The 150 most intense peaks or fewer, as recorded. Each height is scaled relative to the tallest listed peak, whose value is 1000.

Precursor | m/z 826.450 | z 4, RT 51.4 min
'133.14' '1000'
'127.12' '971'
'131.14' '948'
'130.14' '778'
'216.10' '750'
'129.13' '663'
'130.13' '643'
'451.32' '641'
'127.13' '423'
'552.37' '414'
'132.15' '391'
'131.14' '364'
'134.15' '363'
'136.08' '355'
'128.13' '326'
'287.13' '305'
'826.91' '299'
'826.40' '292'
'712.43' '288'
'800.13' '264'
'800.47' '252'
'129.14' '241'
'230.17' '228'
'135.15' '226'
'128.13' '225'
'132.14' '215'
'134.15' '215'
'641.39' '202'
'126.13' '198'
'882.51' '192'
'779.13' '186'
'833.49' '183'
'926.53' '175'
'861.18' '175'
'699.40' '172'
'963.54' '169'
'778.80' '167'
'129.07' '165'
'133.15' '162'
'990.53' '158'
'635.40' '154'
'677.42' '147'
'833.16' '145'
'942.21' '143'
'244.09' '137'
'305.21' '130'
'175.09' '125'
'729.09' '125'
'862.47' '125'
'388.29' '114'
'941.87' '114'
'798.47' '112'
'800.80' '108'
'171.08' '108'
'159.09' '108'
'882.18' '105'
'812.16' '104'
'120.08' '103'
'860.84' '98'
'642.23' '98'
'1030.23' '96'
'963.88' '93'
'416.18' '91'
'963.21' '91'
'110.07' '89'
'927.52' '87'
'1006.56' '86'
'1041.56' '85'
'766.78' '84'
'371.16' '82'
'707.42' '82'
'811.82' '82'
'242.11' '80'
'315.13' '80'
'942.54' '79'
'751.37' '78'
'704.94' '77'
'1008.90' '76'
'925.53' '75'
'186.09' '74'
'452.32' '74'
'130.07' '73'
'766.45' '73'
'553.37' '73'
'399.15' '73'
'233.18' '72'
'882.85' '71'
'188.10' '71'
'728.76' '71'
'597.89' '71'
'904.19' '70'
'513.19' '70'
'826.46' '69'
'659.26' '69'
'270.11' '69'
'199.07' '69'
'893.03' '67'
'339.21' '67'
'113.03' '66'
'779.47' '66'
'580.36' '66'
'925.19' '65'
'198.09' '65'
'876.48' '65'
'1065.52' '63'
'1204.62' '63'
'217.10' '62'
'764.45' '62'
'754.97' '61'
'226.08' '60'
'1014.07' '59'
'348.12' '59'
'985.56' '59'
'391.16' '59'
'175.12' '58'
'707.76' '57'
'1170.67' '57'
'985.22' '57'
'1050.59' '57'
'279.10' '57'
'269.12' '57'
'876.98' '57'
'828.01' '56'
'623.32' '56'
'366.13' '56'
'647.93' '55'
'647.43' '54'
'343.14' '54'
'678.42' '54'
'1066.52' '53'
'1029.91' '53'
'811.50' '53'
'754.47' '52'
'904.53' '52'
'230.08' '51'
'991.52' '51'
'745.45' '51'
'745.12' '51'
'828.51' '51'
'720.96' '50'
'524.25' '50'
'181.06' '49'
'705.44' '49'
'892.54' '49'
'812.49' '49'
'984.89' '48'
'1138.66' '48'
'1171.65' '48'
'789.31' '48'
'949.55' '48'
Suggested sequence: TNAENEFVTIK(+304.21)K(+304.21)DVDGAYM(+15.99)TK(+304.21) (99%)
Modifications: a TMTpro tag on K11, a TMTpro tag on K12, oxidation on M19 and a TMTpro tag on K21 | Share of listed intensity explained: 72% | Cleavages seen: 16 of 20 | Source protein: Keratin, type II cytoskeletal 1 (KRT1, P04264) | Location: 278-298 | Taxon: Homo sapiens | Neutral mass: 3301.771 Da | Order not shown by the fragments: T1-N2, K12-D13, V14-D15, G16-A17
Labelled peaks:
  120.08 F immonium
  126.13 tag reporter
  127.12 tag reporter
  127.13 tag reporter
  128.13 tag reporter
  128.13 tag reporter
  129.07 GA internal
  129.13 tag reporter
  129.14 tag reporter
  130.13 tag reporter
  130.14 tag reporter
  131.14 tag reporter
  131.14 tag reporter
  132.14 tag reporter
  132.15 tag reporter
  133.14 tag reporter
  133.15 tag reporter
  134.15 tag reporter
  134.15 tag reporter
  135.15 tag reporter
  136.08 Y immonium
  186.09 NA internal
  188.10 a2
  198.09 b2-H2O
  199.07 b2-NH3
  216.10 b2
  217.10 b2 13C
  226.08 EN-H2O internal
  244.09 EN internal
  269.12 b3-H2O
  270.11 b3-NH3
  287.13 b3
  305.21 whole tag
  315.13 NAE internal
  391.16 NEF internal
  399.15 b4-NH3
  416.18 b4
  451.32 y1
  452.32 y1 13C
  513.19 b5-NH3
  552.37 y2
  553.37 y2 13C
  635.40 y3-CH4SO
  642.23 b6-NH3
  659.26 b6
  699.40 y3
  728.76 y11^3+
  729.09 y11^3+ 13C
  766.45 y12^3+
  766.78 y12^3+ 13C
  789.31 b7-NH3
  798.47 y4-CH4SO
  800.13 y13^3+
  800.47 y13^3+ 13C
  800.80 y13^3+ 13C2
  833.16 y14^3+
  833.49 y14^3+ 13C
  862.47 y4
  876.48 y10^2+
  876.98 y10^2+ 13C
  882.18 y15^3+
  882.51 y15^3+ 13C
  882.85 y15^3+ 13C2
  925.19 y16^3+
  925.53 y16^3+ 13C
  926.53 y6-CH4SO
  927.52 y6-CH4SO 13C
  963.21 y17^3+
  963.54 y17^3+ 13C
  963.88 y17^3+ 13C2
  990.53 y6
  991.52 y6 13C
  1029.91 y19^3+
  1030.23 y19^3+ 13C
  1041.56 y7-CH4SO
  1204.62 y8

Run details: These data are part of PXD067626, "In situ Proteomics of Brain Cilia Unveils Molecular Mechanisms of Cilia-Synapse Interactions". Organism: Mus musculus. Protease: trypsin. How were the ions fragmented? By HCD.